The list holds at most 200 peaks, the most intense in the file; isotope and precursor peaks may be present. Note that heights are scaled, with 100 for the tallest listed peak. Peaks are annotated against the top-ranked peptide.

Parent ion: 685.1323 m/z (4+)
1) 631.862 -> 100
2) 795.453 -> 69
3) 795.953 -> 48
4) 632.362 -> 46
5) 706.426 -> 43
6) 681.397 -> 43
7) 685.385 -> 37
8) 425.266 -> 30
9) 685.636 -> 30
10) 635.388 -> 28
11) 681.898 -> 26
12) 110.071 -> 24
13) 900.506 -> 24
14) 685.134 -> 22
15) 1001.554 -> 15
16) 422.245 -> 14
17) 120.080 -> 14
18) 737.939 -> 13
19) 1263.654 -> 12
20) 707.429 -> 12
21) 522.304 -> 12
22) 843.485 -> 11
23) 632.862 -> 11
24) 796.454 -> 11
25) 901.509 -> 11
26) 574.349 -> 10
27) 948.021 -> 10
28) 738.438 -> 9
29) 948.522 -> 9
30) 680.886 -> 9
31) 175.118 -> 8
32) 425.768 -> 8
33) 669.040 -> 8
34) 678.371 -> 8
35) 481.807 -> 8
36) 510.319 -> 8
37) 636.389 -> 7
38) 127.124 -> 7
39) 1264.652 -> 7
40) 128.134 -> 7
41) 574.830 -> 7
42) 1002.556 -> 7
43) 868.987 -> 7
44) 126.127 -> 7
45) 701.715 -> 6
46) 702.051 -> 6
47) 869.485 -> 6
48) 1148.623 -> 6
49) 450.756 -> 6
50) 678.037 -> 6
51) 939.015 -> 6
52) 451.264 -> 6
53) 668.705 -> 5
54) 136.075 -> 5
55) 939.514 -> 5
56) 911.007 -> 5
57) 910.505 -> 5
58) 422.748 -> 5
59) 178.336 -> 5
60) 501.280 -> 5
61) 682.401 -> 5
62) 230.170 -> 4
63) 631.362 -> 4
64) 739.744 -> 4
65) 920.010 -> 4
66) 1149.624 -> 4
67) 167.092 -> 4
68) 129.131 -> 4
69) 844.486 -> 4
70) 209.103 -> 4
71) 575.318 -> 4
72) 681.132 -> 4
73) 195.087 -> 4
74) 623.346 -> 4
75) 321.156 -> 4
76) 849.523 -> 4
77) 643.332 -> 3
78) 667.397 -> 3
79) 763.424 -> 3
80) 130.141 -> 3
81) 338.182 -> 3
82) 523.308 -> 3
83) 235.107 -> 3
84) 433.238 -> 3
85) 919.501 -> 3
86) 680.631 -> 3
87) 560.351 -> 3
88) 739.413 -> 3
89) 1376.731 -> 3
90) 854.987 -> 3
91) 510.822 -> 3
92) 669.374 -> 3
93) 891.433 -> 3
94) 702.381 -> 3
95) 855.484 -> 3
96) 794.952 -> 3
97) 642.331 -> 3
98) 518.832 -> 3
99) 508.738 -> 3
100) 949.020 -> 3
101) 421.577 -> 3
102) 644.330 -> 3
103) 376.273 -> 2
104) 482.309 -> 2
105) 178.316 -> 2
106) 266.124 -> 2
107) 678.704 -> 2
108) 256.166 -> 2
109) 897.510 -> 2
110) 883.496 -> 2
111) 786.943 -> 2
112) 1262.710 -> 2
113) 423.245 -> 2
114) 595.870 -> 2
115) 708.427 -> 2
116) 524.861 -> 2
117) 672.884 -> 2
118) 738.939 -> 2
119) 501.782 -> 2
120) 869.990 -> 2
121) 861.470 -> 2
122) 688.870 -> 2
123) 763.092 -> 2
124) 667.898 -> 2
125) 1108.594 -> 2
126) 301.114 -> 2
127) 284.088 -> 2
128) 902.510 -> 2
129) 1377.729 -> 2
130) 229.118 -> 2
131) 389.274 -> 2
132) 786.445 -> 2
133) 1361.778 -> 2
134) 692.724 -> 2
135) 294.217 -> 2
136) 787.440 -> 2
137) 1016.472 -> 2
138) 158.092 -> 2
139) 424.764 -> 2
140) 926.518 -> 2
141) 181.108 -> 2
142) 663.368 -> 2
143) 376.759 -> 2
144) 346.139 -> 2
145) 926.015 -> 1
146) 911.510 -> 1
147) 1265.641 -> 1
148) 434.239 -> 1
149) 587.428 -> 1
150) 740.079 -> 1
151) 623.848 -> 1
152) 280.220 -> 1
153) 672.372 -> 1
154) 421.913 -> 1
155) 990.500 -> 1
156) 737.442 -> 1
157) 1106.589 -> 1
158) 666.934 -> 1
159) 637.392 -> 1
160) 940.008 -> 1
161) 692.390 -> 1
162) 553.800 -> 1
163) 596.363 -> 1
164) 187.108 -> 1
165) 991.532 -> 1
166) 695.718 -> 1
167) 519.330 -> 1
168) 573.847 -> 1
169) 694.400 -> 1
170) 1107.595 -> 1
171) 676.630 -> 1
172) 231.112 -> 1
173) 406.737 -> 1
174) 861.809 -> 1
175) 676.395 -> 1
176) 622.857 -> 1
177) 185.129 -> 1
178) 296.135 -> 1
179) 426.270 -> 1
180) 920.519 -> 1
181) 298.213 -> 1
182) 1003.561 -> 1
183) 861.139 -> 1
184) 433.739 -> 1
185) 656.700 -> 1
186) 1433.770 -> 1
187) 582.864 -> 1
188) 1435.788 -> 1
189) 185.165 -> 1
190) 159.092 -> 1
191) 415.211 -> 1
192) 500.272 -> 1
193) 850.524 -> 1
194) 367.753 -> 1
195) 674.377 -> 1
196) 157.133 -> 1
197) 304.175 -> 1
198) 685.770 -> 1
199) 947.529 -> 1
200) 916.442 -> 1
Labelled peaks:
175.118	y1+ +R
338.182	y2+ +Y
451.264	y3+ +L
522.304	y4+ +A
635.388	y5+ +L
706.426	y6+ +A
843.485	y7+ +H
422.245	y7++
900.506	y8+ +G
450.756	y8++
1001.554	y9+ +T
501.280	y9++
1148.623	y10+ +F
1263.654	y11+ +D
1376.731	y12+ +I
688.870	y12++
587.428	b1+ +[TMT6plex]-K[TMT6plex]
294.217	b1++
367.753	b2++ +F
849.523	b3+ +D
425.266	b3++
481.807	b4++ +L
510.319	b5++ +G
574.349	b6++ +Q
1262.710	b7+ +D
631.862	b7++
1361.778	b8+ +V
681.397	b8++
737.939	b9++ +I
795.453	b10++ +D
868.987	b11++ +F
948.021	b13++ +TG
678.037	b14+++ +H
701.715	b15+++ +A
739.413	b16+++ +L
763.092	b17+++ +A
158.092	y1-NH3+
321.156	y2-NH3+
622.857	b7-H2O++
623.346	b7-NH3++
672.884	b8-NH3++
786.445	b10-H2O++
786.943	b10-NH3++
910.505	b12-H2O++
939.015	b13-H2O++
680.631	prec-H2O++++
685.134	prec++++
157.133	int(AL-CO)
167.092	int(GH-CO)
181.108	int(HA-CO)
185.129	int(AL)
195.087	int(GH)
209.103	int(HA)
229.118	int(DL)
256.166	int(ALA)
266.124	int(GHA)
296.135	int(TGH)
298.213	int(LAL)
301.114	int(GQD)
110.071	Imm-H
120.080	Imm-F
136.075	Imm-Y
230.170	tag ion
126.127	reporter
127.124	reporter
128.134	reporter
129.131	reporter
130.141	reporter
422.748	y7++ iso1
423.245	y7++ iso2
425.768	b3++ iso1
426.270	b3++ iso2
482.309	b4++ iso1
501.782	y9++ iso1
510.822	b5++ iso1
523.308	y4+ iso1
623.848	b7-NH3++ iso1
632.362	b7++ iso1
632.862	b7++ iso2
636.389	y5+ iso1
637.392	y5+ iso2
678.371	b14+++ iso1
678.704	b14+++ iso2
680.886	prec-H2O++++ iso1
681.132	prec-H2O++++ iso2
681.898	b8++ iso1
682.401	b8++ iso2
685.385	prec++++ iso1
685.636	prec++++ iso2
702.051	b15+++ iso1
702.381	b15+++ iso2
707.429	y6+ iso1
708.427	y6+ iso2
738.438	b9++ iso1
738.939	b9++ iso2
739.744	b16+++ iso1
740.079	b16+++ iso2
763.424	b17+++ iso1
787.440	b10-NH3++ iso1
795.953	b10++ iso1
796.454	b10++ iso2
844.486	y7+ iso1
850.524	b3+ iso1
869.485	b11++ iso1
869.990	b11++ iso2
901.509	y8+ iso1
902.510	y8+ iso2
911.007	b12-H2O++ iso1
911.510	b12-H2O++ iso2
939.514	b13-H2O++ iso1
940.008	b13-H2O++ iso2
948.522	b13++ iso1
949.020	b13++ iso2
1002.556	y9+ iso1
1003.561	y9+ iso2
1149.624	y10+ iso1
1264.652	y11+ iso1
1377.729	y12+ iso1
Peptide call: [TMT6plex]-K[TMT6plex]FDLGQDVIDFTGHALALYR
Reliability: 99%
Other contenders: none found
Precursor mass error: -0.1 ppm
Explained intensity: 86%
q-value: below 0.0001
Measured neutral mass: 2736.500 Da
Order not shown by the fragments: none

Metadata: Organism: Homo sapiens. Sample conditions: material: cultured cells. Enzyme: trypsin. Note that the data were acquired on Orbitrap Fusion Lumos with HCD fragmentation.